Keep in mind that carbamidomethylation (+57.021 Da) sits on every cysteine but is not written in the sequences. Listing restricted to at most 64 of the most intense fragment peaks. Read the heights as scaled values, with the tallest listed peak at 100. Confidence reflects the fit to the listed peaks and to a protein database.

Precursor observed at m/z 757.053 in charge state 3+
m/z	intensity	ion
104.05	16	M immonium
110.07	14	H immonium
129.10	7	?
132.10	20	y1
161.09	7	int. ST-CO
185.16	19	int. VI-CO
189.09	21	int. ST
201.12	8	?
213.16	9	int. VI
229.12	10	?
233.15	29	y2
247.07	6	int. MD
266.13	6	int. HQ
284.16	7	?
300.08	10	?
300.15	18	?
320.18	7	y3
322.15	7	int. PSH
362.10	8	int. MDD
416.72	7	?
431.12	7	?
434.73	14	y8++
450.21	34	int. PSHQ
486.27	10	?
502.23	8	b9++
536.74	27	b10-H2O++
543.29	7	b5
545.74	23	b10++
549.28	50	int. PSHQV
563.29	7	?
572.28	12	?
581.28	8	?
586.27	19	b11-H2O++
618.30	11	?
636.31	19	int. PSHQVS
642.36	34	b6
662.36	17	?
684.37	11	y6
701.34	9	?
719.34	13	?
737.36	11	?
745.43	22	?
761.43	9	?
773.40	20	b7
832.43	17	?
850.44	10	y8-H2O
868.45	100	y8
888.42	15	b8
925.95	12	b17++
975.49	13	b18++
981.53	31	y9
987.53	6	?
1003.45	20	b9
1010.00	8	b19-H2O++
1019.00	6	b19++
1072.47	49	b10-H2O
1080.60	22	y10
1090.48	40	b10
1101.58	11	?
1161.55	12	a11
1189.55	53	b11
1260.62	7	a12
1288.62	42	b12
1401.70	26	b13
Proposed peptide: LRDSAVMDDSVVIPSHQVSTL
Confidence: 99%
Intensity explained: 79%
Backbone bonds with an ion: 14 of 20
Precursor neutral mass: 2268.137 Da
Residues whose order the peaks leave open: L1-A5, P14-S15, H16-Q17

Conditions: Sample origin: Homo sapiens. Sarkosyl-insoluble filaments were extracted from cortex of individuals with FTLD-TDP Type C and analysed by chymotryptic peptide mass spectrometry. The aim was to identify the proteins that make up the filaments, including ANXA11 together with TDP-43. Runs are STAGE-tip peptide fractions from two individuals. Sample details: material: prefrontal cortex, sarkosyl-insoluble filament extract; clinical group: FTLD-TDP type C; extract: sarkosyl-insoluble, chymotrypsin digest; fraction: 4. Enzyme: chymotrypsin. Fragmentation by HCD; spectra measured on Q Exactive Plus.